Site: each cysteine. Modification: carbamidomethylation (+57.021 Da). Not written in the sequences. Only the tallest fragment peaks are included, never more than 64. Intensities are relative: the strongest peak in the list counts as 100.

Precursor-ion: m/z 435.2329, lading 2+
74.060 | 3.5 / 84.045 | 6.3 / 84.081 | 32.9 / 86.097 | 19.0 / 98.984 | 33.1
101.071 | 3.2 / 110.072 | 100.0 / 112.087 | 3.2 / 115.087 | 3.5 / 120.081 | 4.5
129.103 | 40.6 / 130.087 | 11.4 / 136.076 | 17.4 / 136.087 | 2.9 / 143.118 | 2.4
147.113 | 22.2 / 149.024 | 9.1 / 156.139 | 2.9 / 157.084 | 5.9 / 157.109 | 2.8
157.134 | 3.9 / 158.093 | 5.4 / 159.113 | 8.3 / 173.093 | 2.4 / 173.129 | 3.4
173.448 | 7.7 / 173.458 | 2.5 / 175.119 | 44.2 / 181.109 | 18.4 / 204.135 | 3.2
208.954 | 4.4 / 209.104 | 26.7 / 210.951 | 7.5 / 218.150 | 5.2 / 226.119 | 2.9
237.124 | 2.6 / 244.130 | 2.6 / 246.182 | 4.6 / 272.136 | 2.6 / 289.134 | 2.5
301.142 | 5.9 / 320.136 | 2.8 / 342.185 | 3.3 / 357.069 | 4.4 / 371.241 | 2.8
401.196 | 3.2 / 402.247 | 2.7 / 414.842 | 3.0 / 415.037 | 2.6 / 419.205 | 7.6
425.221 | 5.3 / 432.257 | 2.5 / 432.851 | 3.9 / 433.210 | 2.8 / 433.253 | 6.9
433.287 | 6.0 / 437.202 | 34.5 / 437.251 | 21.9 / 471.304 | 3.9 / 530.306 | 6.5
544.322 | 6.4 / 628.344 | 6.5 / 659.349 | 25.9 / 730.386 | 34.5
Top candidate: SVNHVASR
Estimated probability: 0.50
Alternatives: none
Measured neutral mass: 868.451 Da
Fragment matches: imm(H) (110.07), imm(R-17) (112.09), y1-18 (157.11), y1-17 (158.09), a2 (159.11), y1 (175.12), y6(2+) (342.19), y4 (432.26)

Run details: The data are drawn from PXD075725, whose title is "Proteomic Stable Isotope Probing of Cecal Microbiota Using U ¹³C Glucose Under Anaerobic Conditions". Recorded for this sample: organism: mouse cecal microbiota; treatment: 100% U-13C glucose labelling; medium: deoxygenated M9 medium with 0.3 g/L sodium thioglycolate; setting: anaerobic incubation. Digestion: trypsin. Spectra were acquired by HCD fragmentation; the instrument was Orbitrap Fusion Lumos.